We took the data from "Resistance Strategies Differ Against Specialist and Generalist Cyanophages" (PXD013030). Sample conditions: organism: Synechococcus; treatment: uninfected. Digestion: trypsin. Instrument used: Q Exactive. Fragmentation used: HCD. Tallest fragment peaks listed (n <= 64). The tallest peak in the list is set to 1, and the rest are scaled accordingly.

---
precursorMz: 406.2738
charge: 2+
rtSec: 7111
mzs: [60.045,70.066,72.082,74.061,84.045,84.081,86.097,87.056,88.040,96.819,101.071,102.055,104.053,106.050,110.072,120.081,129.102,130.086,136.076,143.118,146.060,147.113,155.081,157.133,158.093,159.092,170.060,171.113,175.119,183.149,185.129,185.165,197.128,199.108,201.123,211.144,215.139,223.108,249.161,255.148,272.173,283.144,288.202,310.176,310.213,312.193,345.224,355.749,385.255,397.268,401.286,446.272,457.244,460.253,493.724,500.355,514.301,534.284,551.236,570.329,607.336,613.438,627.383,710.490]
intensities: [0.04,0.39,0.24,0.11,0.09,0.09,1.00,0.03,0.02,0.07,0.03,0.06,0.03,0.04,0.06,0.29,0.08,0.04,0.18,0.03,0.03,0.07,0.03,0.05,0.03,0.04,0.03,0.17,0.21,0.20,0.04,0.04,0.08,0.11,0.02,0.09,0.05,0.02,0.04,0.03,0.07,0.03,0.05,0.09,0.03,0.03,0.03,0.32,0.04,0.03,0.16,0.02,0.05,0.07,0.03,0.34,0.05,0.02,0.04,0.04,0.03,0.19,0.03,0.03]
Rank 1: TPIVLLR
Est. probability: 0.75
Close rivals: TPLVLLR [0.20]
Assignments for the first candidate:
y1 175.119
y2 288.202
y3 401.286
y4 500.355
y5 613.438
y6 710.490
y6^2 355.749
b2 199.108
b3 312.193
y1-NH3 158.093
a1 74.061
a2 171.113
prec-H2O^2 397.268
internal PI-CO 183.149
internal PI 211.144
internal PIV 310.213
imm(P) 70.066
imm(V) 72.082
imm(L/I) 86.097